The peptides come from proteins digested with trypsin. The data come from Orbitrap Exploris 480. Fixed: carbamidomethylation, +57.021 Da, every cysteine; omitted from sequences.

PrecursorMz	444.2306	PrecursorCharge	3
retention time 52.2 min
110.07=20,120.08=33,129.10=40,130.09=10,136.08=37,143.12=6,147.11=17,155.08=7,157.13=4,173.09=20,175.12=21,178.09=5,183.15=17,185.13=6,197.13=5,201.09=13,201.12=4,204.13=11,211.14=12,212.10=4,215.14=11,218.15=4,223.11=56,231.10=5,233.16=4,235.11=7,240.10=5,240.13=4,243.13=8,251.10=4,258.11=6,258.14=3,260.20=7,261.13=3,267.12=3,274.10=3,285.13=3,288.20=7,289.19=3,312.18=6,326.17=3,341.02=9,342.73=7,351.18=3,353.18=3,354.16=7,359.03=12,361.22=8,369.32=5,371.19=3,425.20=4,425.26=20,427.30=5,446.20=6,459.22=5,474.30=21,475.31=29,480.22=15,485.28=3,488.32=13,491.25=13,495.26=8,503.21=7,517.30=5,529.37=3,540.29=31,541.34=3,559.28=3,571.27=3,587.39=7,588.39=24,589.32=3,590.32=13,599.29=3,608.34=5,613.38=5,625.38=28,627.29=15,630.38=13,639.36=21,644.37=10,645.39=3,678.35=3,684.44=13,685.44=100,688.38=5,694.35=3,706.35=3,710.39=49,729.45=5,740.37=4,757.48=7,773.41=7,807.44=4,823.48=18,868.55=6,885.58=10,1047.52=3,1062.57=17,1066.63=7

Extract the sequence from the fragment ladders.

Precursor (3+) at m/z 444.2306: neutral mass 1329.670 Da.

Beginning at water plus a proton (19.018), read the y ions from the C-terminus:
y1 175.12: +156.10 = R
y2 312.18: +137.06 = H
y3 425.26: +113.08 = L/I
y4 540.29: +115.03 = D
y5 639.36: +99.07 = V
y6 710.39: +71.03 = A
y7 823.48: +113.09 = L/I
Step from the final y ion to the whole peptide (MH+): 507.20 = residues left unassigned

Combined: [gap 507.20]LAVDLHR. These steps give only the mass of each gap. I and L are not distinguished.

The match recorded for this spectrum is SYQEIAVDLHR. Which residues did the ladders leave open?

The gap of 507.20 is SYQE, calculated 507.197.
Peptide mass: 1329.668 Da (calculated).

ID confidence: high, 99%
Fragment matches: imm. H (110.07); imm. Y (136.08); y1 (175.12); a2 (223.11); b2 (251.10); y2 (312.18); int(QEI-H2O) (353.18); int(QEI) (371.19); y3 (425.26); y4 (540.29); y5 (639.36); y6 (710.39); y7 (823.48); y9-H2O (1062.57)
Likely interfering peptide: HNVEFLVSDAAK, charge 3, m/z 443.90; its peaks: y1 (147.11); y2 (218.15); y3 (289.19); b3 (351.18); b4 (480.22); y5 (491.25); y6 (590.32); b5 (627.29); b6 (740.37)